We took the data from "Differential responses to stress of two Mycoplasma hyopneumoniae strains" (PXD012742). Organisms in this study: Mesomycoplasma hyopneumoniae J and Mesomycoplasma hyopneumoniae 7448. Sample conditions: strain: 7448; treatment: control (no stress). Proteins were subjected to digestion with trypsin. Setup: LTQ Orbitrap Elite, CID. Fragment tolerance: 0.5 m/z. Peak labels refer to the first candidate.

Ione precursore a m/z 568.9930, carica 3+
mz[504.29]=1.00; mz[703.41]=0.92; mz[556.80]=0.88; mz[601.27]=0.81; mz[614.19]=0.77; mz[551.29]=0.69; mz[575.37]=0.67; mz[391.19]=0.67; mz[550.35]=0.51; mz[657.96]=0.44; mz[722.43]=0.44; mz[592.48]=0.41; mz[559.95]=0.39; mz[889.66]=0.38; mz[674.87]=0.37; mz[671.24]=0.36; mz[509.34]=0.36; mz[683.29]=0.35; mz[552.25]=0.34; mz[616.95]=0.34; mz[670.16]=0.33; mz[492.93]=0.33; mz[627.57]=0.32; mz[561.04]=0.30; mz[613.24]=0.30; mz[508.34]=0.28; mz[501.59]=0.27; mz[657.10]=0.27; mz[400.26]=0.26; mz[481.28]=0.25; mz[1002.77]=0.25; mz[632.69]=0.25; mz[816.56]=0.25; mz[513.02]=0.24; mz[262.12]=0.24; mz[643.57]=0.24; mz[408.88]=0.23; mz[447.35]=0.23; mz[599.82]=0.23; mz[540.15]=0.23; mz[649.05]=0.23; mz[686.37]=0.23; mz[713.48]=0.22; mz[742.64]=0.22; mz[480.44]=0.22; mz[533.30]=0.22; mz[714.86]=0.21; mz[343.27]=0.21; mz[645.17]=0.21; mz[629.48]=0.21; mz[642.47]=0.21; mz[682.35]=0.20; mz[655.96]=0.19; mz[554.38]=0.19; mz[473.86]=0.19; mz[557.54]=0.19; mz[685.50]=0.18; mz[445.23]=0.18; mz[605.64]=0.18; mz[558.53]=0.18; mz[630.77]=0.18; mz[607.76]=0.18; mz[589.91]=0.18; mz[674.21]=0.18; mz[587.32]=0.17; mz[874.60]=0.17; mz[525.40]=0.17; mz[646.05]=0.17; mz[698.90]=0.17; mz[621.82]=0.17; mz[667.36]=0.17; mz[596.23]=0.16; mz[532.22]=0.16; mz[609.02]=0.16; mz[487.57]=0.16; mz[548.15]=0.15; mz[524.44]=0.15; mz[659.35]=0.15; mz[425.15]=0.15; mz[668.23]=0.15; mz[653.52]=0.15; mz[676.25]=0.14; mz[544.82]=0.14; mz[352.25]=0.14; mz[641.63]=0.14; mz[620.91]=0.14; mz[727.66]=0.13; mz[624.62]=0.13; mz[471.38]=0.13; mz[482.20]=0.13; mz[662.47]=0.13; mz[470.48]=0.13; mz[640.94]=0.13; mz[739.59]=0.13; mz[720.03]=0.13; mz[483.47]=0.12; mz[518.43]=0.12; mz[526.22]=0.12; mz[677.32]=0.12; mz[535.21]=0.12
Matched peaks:
y2 +SR: 262.12
y3 +E: 391.19
y4 +L: 504.29
y5 +A: 575.37
y6 +Q: 703.41
y7 +L: 816.56
y12^2+: 653.52
b4: 400.26
b5 +A: 471.38
b7 +GT: 629.48
b9 +LF: 889.66
b12^2+ +LQA: 601.27
b13^2+ +L: 657.96
b14^2+ +E: 722.43
y6-NH3: 686.37
Likeliest peptide: KTGIAGTLFLQALESR, probability 99%
Molecular formula: C76H129N21O23
Calculated monoisotopic mass: 1703.9570 Da
Mass error: +0.1 ppm
Cleavages seen: 9 of 15
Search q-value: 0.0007
Source protein: Small ribosomal subunit protein uS4 (rpsD, Q4A9B0)
Neutral mass: 1703.957 Da
Order not shown by the fragments: K1-I4, G6-T7, L8-F9, S15-R16